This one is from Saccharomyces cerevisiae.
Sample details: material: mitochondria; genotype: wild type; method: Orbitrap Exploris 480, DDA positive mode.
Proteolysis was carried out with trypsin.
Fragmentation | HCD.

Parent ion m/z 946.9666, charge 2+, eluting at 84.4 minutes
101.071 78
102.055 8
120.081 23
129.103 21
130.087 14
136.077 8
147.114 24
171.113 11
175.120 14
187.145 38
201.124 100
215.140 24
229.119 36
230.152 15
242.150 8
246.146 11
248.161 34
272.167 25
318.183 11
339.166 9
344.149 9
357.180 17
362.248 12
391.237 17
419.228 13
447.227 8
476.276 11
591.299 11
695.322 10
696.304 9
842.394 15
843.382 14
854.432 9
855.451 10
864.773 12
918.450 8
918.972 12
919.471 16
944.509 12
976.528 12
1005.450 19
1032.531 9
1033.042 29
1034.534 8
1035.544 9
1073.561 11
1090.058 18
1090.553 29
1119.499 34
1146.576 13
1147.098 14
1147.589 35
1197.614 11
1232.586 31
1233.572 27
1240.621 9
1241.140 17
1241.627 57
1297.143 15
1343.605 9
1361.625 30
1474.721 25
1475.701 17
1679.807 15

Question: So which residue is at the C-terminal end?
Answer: R = arginine.

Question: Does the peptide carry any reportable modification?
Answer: No modification to report.

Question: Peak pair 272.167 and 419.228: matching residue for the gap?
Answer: The gap amounts to 147.061; the matching residue is phenylalanine (F) at residue mass 147.068.

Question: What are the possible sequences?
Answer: TLGFLELNYFNNYER [near certain]

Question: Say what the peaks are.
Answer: 175.12 = y1; 695.32 = y5; 842.39 = y6; 1005.45 = y7; 1119.50 = y8; 1232.59 = y9; 1361.63 = y10; 1474.72 = y11; 215.14 = b2; 272.17 = b3; 419.23 = b4; 1343.61 = y10-H2O; 1034.53 = b9-NH3; 187.15 = a2; 391.24 = a4; 318.18 = int(LGF); 357.18 = int(ELN); 447.23 = int(GFLE); 102.06 = immonium E; 120.08 = immonium F; 136.08 = immonium Y; 1035.54 = b9-NH3+i

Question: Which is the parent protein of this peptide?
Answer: Protein MSS2, mitochondrial (MSS2, P40990), residues 265 to 279.

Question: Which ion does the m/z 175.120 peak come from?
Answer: m/z: 175.120 | Ion: y1 | Description: the last residue (R), charge 1+

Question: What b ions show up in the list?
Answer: b2, b3 and b4.